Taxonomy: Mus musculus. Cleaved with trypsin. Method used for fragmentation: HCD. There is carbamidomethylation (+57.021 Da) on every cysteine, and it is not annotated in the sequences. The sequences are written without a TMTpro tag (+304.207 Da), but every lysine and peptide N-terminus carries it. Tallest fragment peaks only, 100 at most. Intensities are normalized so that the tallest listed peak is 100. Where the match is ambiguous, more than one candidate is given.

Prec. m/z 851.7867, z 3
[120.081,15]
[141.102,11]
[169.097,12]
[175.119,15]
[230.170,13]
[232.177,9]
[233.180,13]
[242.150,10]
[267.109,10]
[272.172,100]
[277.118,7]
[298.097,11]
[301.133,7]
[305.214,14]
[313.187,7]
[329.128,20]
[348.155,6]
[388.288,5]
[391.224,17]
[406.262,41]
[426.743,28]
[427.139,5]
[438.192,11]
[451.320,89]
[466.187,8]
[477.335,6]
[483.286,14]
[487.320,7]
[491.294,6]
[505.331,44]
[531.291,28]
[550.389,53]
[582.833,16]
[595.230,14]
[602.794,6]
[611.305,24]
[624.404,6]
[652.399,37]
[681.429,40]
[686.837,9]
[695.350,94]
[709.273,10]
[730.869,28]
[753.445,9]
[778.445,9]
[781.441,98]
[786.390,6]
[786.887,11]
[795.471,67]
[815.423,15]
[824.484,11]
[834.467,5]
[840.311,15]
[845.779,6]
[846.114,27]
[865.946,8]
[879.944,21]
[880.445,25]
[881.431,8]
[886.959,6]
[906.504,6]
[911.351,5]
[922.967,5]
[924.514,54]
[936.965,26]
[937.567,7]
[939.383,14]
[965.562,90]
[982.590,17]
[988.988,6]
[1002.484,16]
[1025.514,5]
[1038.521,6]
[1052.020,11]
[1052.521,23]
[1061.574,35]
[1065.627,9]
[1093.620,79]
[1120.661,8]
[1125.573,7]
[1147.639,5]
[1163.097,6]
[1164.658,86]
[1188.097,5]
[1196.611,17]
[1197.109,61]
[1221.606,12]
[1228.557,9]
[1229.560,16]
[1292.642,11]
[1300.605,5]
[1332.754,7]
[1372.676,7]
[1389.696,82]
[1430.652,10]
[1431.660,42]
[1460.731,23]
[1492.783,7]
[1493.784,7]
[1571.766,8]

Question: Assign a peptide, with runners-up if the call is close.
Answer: TVFEALQAPACHENMVK, probability 99%

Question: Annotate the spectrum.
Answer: 781.441 b(4)+ | 695.350 y(9)++ | 965.562 b(6)+ | 451.320 y(1)+ | 1164.658 b(8)+ | 1389.696 y(9)+ | 1093.620 b(7)+ | 795.471 y(4)+ | 924.514 y(5)+ | 550.389 y(2)+ | 505.331 b(2)+ | 406.262 b(1)+ | 681.429 y(3)+ | 652.399 b(3)+ | 1061.574 y(6)+ | 531.291 y(6)++ | 730.869 y(10)++ | 846.114 parent-NH3+++ | 936.965 b(14)++ | 880.445 b(13)++ 13C | 611.305 y(7)++ | 1460.731 y(10)+ | 1052.521 b(16)++ 13C | 879.944 b(13)++ | 329.128 int. PAC | 1002.484 b(15)++ | 815.423 b(12)++ | 120.081 imm(F) | 595.230 int. PACHE | 305.214 tag ion | 1221.606 y(7)+ | 169.097 int. AP | 298.097 int. CH | 141.102 int. AP-CO | 1292.642 y(8)+ | 1052.020 b(16)++ | 242.150 int. LQ | 709.273 int. PACHEN | 267.109 int. HE | 778.445 y(4)-NH3+ | 686.837 y(9)-NH3++ | 1065.627 a(7)+ | 753.445 a(4)+ | 466.187 int. PACH | 1571.766 y(11)-NH3+ | 313.187 int. ALQ | 937.567 a(6)+ | 1493.784 b(11)+ 13C | 487.320 b(2)-H2O+ | 1372.676 y(9)-NH3+ | 1332.754 b(10)+ | 1492.783 b(11)+ | 277.118 int. FE | 602.794 y(7)-NH3++ | 886.959 y(13)++ | 845.779 parent-H2O+++ | 477.335 a(2)+ | 906.504 y(5)-H2O+ | 348.155 int. FEA | 786.390 y(11)-NH3++ | 624.404 a(3)+ | 427.139 int. CHE | 834.467 b(5)-H2O+ | 1147.639 b(8)-NH3+

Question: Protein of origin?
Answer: AP-2 complex subunit alpha-1 (Ap2a1, P17426), residues 482 to 498.

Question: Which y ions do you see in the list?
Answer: y1, y2, y3, y4, y5, y6, y7, y8, y9, y10 and y13.

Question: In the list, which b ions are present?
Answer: b1, b2, b3, b4, b6, b7, b8, b10, b11, b12, b13, b14, b15 and b16.

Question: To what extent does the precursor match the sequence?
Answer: Compared with the calculated m/z (851.7865), the error amounts to +0.2 ppm.